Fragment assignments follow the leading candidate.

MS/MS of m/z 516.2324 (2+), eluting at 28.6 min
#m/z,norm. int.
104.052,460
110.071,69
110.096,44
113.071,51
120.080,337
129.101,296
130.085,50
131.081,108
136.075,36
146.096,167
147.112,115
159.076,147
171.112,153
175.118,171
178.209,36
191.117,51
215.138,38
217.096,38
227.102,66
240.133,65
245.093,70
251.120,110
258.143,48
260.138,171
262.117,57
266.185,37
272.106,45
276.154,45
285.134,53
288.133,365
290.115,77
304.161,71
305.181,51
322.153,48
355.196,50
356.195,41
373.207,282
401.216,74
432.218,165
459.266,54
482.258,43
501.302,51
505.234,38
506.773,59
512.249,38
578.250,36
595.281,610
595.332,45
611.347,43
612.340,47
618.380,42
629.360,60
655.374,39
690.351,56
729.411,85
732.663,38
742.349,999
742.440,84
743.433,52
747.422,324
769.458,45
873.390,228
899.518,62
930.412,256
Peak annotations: 104.052 is Imm-M; 120.080 is Imm-F; 131.081 is a2; 136.075 is Imm-Y; 159.076 is b2; 175.118 is y1; 262.117 is a3; 272.106 is b3-H2O; 290.115 is b3; 304.161 is y2; 432.218 is y3; 578.250 is y4-NH3; 595.281 is y4; 742.349 is y5; 873.390 is y6; 930.412 is y7
Best hit: TGMFYQER
Assignment confidence: 0.99
Formula: C45H66N12O14S
Precursor mass error: -3.8 ppm
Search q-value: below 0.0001
Measured neutral mass: 1030.450 Da
Residues whose order the peaks leave open: none

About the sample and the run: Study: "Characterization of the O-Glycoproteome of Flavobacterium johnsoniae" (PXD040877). The sample is from Flavobacterium johnsoniae UW101. The sample: strain: UW101; extract: SDS-PAGE gel bands, trypsin digest. Enzyme: trypsin. Data were collected on Orbitrap Fusion Lumos.